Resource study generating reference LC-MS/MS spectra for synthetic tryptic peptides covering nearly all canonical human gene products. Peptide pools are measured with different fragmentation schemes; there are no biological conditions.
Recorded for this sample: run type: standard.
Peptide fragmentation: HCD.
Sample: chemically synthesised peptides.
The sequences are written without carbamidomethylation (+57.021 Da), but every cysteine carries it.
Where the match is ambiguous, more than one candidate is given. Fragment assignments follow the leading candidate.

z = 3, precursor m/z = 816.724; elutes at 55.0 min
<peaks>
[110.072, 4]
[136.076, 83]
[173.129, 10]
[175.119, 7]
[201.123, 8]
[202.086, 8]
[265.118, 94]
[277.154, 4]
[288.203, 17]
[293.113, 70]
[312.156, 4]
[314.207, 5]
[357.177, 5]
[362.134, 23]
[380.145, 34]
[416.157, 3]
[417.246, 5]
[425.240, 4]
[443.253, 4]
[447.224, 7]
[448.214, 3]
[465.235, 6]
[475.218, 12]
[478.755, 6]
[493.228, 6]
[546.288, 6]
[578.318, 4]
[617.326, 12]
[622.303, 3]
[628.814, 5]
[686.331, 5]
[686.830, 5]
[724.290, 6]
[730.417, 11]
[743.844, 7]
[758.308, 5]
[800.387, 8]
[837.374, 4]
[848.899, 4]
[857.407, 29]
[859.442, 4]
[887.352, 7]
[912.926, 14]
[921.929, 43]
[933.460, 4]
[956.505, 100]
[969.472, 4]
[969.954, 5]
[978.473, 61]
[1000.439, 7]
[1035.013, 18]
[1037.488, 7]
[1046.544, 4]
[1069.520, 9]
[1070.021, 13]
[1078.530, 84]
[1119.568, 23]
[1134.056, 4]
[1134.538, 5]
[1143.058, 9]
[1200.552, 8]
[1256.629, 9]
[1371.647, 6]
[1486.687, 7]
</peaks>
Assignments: 175.12 is y1 +R, 288.20 is y2 +L, 417.25 is y3 +E, 546.29 is y4 +E, 617.33 is y5 +A, 956.51 is y8 +PEL, 478.76 is y8++, 1119.57 is y9 +Y, 1256.63 is y10 +H, 628.81 is y10++, 1371.65 is y11 +D, 686.33 is y11++, 1486.69 is y12 +D, 743.84 is y12++, 800.39 is y13++ +L, 857.41 is y14++ +N, 921.93 is y15++ +E, 978.47 is y16++ +L, 1035.01 is y17++ +L, 1078.53 is y18++ +S, 1143.06 is y19++ +E, 293.11 is b2 +YE, 380.15 is b3 +S, 493.23 is b4 +L, 848.90 is y14-NH3++, 912.93 is y15-H2O++, 969.47 is y16-H2O++, 969.95 is y16-NH3++, 1069.52 is y18-H2O++, 1070.02 is y18-NH3++, 1134.54 is y19-NH3++, 362.13 is b3-H2O, 475.22 is b4-H2O, 265.12 is a2, 465.24 is a4, 173.13 is int. SL-CO, 201.12 is int. SL, 314.21 is int. SLL, 357.18 is int. LEN, 416.16 is int. DHY, 443.25 is int. ESLL, 110.07 is imm. H, 136.08 is imm. Y, 686.83 is y11++ M+1
Possible identities:
* YESLLENLDDHYPELAEELR: 99%
Modifications: none
Calculated monoisotopic mass: 2447.1492 Da
Bond coverage: 17 of 19
Precursor neutral mass: 2447.150 Da
Residues the ladder does not order: P13-L15